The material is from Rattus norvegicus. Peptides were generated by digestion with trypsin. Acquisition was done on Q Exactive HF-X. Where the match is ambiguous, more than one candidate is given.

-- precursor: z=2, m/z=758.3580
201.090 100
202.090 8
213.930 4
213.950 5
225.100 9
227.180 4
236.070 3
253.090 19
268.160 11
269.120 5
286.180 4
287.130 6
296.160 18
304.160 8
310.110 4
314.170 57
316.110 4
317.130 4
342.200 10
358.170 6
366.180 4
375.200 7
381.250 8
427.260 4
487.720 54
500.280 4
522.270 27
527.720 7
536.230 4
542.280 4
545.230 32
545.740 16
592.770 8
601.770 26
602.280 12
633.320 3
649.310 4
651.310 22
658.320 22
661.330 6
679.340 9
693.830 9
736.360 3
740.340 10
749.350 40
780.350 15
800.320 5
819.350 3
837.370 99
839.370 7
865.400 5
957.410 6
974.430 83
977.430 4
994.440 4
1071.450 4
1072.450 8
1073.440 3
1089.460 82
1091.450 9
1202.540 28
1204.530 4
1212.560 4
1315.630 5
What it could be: {"EALIDHGEEFAER": 0.99}
Mass error: +0.9 ppm
Cleavages seen: 11 of 12
Observed mass: 1514.701 Da
Residues the ladder does not order: E12-R13
Matched peaks: 201.090 is b2, 253.090 is internal-DH, 286.180 is a3, 287.130 is y2-NH3, 296.160 is b3-H2O, 304.160 is y2, 314.170 is b3, 342.200 is internal-LID, 358.170 is y3-NH3, 375.200 is y3, 427.260 is b4, 487.720 is y8++, 522.270 is y4, 536.230 is y9-H2O++, 542.280 is b5, 545.230 is y9++, 592.770 is y10-H2O++, 601.770 is y10++, 649.310 is y11-H2O++, 651.310 is y5, 658.320 is y11++, 661.330 is b6-H2O, 679.340 is b6, 693.830 is y12++, 736.360 is b7, 749.350 is precursor-H2O++, 780.350 is y6, 819.350 is y7-H2O, 837.370 is y7, 865.400 is b8, 957.410 is y8-NH3, 974.430 is y8, 994.440 is b9, 1071.450 is y9-H2O, 1072.450 is y9-NH3, 1089.460 is y9, 1202.540 is y10, 1212.560 is b11, 1315.630 is y11